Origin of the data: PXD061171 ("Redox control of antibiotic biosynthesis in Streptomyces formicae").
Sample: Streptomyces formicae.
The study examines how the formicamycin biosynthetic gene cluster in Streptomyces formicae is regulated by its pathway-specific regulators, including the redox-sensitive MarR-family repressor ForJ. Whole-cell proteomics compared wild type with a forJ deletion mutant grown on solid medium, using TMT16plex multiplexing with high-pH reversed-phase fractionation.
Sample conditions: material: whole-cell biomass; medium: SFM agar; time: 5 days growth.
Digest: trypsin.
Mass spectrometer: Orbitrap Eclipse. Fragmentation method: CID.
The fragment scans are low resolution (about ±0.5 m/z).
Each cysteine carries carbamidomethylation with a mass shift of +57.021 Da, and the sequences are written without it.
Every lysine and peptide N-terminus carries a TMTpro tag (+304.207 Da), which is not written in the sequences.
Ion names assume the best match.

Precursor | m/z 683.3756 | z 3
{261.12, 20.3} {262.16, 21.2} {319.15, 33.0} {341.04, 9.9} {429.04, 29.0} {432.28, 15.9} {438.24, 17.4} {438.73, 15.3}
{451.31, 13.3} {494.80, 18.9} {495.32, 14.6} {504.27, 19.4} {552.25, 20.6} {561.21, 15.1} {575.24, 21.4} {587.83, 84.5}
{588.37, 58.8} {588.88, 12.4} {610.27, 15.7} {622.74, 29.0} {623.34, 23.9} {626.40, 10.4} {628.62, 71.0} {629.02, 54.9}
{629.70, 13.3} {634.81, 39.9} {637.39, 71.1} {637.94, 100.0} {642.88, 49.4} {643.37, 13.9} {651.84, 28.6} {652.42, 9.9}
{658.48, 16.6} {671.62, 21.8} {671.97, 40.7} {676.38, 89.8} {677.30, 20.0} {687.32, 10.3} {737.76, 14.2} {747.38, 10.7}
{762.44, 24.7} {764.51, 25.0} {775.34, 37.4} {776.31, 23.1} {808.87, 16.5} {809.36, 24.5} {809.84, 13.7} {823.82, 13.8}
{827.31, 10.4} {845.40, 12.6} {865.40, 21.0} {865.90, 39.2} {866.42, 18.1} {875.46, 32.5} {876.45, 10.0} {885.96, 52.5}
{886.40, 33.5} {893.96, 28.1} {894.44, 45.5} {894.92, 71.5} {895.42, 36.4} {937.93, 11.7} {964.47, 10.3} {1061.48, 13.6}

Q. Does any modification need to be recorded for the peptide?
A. The answer is no.

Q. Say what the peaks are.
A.
262.16 → y2
319.15 → y3
432.28 → y4
552.25 → b8^2+
561.21 → y5
628.62 → b10-H2O^2+
637.39 → b10^2+
676.38 → y6
677.30 → y6 iso1
762.44 → b5
775.34 → y7
776.31 → y7 iso1
808.87 → b13^2+
865.90 → b14^2+
875.46 → b6
876.45 → b6 iso1
894.44 → b15^2+

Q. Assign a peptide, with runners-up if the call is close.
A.
- TADGLIIDAVVDELGSR - 99%

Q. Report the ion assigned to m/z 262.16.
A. The peak at m/z 262.16 belongs to y2, i.e. the last 2 residues (SR), charge 1+.

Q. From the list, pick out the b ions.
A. b5, b6, b8, b10, b13, b14 and b15.

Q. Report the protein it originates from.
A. Transcriptional regulator, TetR family (KY5_7788, A0A291QMR9), residues 39 to 55.

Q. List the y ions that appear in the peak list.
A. y2, y3, y4, y5, y6 and y7.